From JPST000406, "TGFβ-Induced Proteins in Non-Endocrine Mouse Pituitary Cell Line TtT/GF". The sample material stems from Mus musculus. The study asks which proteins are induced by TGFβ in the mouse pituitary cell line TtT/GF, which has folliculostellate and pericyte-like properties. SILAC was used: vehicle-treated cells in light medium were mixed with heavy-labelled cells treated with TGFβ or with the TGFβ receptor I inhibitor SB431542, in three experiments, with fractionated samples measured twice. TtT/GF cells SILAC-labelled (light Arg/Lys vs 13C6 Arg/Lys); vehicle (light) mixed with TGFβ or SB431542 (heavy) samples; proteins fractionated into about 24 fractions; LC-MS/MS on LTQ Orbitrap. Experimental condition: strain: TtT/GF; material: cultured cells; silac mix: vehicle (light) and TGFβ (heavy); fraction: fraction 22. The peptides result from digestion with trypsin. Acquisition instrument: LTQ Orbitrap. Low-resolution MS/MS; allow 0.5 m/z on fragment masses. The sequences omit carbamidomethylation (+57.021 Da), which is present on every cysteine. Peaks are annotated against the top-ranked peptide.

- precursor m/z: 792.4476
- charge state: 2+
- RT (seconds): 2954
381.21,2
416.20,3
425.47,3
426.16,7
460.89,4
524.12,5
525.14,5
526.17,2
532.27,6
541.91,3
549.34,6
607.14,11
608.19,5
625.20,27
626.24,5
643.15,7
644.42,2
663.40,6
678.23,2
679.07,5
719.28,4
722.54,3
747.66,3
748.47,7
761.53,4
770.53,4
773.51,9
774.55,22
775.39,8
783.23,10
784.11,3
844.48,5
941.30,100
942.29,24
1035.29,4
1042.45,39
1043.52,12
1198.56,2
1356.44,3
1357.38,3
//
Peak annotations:
* 549.34 = y5
* 844.48 = y8 +PPT
* 941.30 = y9 +P
* 1042.45 = y10 +T
* 1198.56 = y12 +GV
* 643.15 = b7
* 1035.29 = b11
* 532.27 = y5-NH3
* 426.16 = b5-NH3
* 524.12 = b6-H2O
* 525.14 = b6-NH3
* 625.20 = b7-H2O
* 783.23 = prec-H2O++
* 526.17 = b6-NH3 iso1
* 942.29 = y9 iso1
* 1043.52 = y10 iso1
Best candidate: VQGTGVTPPPTPLGTR(+6.02) - 90%
Elemental formula: C63[13C]6H116N20O22; Monoisotopic mass: 1582.8774 Da; Mass error: +2.0 ppm; Share of listed intensity explained: 68%; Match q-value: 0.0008; Protein match: Pyridoxal-dependent decarboxylase domain-containing protein 1 (Pdxdc1, Q99K01); Organism: Mus musculus; Order not fixed by the main ion series: V1-T4, G5-V6, P9-T11, P12-R16